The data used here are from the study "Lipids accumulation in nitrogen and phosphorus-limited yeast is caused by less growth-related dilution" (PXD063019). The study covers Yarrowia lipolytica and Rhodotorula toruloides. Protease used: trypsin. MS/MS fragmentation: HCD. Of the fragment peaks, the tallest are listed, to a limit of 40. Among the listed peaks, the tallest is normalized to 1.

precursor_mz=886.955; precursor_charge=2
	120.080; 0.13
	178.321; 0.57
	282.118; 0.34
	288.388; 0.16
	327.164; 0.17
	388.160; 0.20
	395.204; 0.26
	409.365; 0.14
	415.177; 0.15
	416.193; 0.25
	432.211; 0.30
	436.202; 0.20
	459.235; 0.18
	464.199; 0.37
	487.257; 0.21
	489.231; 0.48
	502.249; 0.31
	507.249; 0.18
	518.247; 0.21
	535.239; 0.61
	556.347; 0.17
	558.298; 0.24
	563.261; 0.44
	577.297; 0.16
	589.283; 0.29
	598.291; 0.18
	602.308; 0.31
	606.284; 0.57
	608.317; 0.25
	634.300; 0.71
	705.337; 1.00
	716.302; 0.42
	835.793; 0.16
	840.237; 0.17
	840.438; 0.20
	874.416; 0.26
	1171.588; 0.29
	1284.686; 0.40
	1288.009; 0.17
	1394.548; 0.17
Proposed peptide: LPTSSPQYPTVIGPTQS, 0.75
Peak labels:
489.231 y5
1284.686 b12
602.308 y6
432.211 y4
1171.588 b11
874.416 b8
415.177 y4-NH3